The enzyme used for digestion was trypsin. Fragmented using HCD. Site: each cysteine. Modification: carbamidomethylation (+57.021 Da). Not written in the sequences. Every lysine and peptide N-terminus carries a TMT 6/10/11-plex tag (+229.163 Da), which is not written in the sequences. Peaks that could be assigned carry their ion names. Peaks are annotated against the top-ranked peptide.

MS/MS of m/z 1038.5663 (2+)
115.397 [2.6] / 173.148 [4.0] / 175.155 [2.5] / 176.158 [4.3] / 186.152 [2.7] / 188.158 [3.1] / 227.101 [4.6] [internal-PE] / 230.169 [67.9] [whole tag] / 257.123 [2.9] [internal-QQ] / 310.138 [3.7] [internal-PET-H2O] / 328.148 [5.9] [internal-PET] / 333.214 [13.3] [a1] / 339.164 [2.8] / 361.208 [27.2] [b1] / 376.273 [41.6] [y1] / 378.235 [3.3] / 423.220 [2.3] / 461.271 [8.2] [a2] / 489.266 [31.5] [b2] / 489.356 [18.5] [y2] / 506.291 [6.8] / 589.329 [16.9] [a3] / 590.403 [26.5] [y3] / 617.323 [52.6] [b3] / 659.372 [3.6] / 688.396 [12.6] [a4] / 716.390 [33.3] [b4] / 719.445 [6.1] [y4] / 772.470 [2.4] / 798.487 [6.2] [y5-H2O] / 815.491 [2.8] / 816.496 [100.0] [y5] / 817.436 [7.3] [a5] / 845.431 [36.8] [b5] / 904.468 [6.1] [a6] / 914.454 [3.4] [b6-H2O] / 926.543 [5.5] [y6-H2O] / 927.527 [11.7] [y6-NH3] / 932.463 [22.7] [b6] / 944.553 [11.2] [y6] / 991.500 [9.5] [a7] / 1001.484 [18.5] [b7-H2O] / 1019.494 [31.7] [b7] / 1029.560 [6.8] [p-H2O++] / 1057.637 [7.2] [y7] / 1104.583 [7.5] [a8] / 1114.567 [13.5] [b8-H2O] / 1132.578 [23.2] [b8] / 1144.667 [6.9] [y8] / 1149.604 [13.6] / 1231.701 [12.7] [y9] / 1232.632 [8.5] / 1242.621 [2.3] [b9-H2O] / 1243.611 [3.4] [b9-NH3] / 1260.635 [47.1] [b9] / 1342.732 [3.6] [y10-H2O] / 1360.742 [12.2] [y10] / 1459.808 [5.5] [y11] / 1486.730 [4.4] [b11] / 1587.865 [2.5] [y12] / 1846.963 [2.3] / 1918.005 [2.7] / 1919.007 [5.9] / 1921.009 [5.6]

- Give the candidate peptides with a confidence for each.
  {"MQQVESSLQPETLK": "very high"}

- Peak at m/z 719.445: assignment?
  m/z 719.445 is identified as y4, representing the last 4 residues (ETLK), charge 1+.

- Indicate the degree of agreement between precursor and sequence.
  Calculation gives m/z 1038.5742, hence an error of -7.6 ppm.

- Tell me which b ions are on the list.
  b1, b2, b3, b4, b5, b6, b7, b8, b9 and b11.